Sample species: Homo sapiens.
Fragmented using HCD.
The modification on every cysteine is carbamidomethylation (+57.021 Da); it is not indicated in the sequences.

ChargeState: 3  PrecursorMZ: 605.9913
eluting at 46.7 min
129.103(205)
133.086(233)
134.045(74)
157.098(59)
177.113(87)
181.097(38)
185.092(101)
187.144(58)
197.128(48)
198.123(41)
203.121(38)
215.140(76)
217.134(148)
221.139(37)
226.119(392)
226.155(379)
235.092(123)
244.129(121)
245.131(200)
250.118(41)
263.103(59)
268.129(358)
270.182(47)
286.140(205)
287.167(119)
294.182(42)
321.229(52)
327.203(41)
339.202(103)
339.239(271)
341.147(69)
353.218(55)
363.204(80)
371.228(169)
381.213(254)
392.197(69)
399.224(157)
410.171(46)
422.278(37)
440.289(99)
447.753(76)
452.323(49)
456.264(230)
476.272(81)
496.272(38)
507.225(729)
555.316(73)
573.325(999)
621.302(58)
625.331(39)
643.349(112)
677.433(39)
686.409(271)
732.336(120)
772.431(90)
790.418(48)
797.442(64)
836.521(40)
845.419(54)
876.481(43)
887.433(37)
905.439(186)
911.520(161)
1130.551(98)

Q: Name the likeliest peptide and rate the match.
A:
1. SPTIPFFDPQIPKLTD, 0.99

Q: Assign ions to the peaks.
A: 134.045 y1, 235.092 y2, 476.272 y4, 573.325 y5, 287.167 y5++, 686.409 y6, 911.520 y8, 456.264 y8++, 185.092 b2, 286.140 b3, 399.224 b4, 496.272 b5, 643.349 b6, 790.418 b7, 905.439 b8, 1130.551 b10, 555.316 y5-H2O, 797.442 y7-NH3, 447.753 y8-NH3++, 268.129 b3-H2O, 381.213 b4-H2O, 625.331 b6-H2O, 887.433 b8-H2O, 157.098 a2, 371.228 a4, 187.144 int. TI-CO, 197.128 int. TI-H2O, 198.123 int. PQ-CO, 215.140 int. TI, 226.119 int. PQ, 226.155 int. PK, 263.103 int. FD, 339.202 int. PQI, 339.239 int. IPK, 341.147 int. DPQ, 392.197 int. PFF, 410.171 int. FFD, 440.289 int. PKLT, 452.323 int. IPKL, 507.225 int. PFFD, 677.433 int. PQIPKL, 732.336 int. PFFDPQ

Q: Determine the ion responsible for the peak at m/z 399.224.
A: What appears at m/z 399.224 is b4, namely the first 4 residues (SPTI), charge 1+.